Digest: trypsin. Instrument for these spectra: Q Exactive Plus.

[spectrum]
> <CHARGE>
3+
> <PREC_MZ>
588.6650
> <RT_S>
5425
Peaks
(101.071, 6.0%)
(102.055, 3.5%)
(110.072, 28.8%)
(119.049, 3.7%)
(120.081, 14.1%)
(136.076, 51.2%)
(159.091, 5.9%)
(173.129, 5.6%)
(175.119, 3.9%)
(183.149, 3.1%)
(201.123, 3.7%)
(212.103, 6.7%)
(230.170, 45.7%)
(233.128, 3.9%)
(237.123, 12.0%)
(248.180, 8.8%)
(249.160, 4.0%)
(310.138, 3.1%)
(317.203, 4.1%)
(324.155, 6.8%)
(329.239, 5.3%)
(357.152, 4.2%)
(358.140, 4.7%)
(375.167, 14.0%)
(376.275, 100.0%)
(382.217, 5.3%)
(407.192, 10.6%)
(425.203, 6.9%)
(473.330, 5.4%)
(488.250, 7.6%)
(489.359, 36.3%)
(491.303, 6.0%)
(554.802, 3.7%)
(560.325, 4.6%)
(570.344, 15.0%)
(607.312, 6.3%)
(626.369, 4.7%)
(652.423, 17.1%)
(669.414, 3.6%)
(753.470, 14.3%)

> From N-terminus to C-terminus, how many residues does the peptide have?
Number of residues: 13.

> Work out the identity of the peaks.
102.055 imm E, 136.076 imm Y, 173.129 internal-TV-CO, 201.123 internal-TV, 212.103 b2+, 230.170 tag ion, 324.155 internal-PPE, 357.152 b3-H2O+, 358.140 b3-NH3+, 375.167 b3+, 376.275 y1+, 425.203 internal-PPET, 488.250 b4+, 489.359 y2+, 652.423 y3+, 753.470 y4+

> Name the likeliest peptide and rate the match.
NPYLPPETVTYLK[+229.1629]
How sure: near certain, 99%
Also possible: none found

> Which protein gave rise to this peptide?
Apolipoprotein D (APOD, A0A8C0PCD2), residues 190 to 202; number of other genes with the same peptide: 1.

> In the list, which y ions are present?
y1, y2, y3 and y4.

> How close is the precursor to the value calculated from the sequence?
Calculation gives m/z 588.6642, hence an error of +1.3 ppm.

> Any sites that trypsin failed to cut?
Zero missed sites.